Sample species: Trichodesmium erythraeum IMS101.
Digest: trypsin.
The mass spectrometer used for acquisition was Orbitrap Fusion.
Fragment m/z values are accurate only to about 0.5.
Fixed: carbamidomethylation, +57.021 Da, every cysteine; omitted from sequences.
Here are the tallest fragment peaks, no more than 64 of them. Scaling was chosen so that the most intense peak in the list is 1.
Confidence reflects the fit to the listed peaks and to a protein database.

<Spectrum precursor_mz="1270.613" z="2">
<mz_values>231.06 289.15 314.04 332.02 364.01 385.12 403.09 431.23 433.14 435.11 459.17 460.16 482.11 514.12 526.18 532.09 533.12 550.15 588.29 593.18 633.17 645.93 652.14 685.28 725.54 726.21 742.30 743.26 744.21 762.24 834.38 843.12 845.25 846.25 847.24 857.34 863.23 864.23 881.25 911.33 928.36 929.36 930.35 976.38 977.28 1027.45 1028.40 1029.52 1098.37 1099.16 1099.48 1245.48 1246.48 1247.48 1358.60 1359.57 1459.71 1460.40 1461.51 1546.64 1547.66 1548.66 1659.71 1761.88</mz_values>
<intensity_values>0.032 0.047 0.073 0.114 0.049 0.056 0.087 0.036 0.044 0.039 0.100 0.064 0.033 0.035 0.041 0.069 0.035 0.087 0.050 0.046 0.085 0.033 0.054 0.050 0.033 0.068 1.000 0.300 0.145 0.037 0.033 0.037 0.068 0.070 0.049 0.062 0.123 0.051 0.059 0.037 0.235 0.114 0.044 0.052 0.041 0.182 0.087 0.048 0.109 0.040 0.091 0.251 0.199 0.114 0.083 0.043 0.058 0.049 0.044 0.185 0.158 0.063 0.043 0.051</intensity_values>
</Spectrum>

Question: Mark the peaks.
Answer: 289.15 [y2 +NR], 459.17 [y4 +GL], 588.29 [y5 +E], 685.28 [y6 +P], 742.30 [y7 +G], 857.34 [y8 +D], 928.36 [y9 +A], 1027.45 [y10 +V], 1098.37 [y11 +A], 1245.48 [y12 +F], 1358.60 [y13 +I], 1459.71 [y14 +T], 1546.64 [y15 +S], 1659.71 [y16 +I], 332.02 [b3 +DSE], 550.15 [b5 +FA], 881.25 [b8 +TET], 385.12 [y3-NH3], 911.33 [y9-NH3], 314.04 [b3-H2O], 532.09 [b5-H2O], 633.17 [b6-H2O], 762.24 [b7-H2O], 863.23 [b8-H2O], 976.38 [b9-H2O], 743.26 [y7 13C], 929.36 [y9 13C], 1028.40 [y10 13C], 1246.48 [y12 13C], 1359.57 [y13 13C], 1547.66 [y15 13C]

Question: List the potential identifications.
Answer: DSEFATETISTIFAVADGPEGLNR
Probability correct: 98%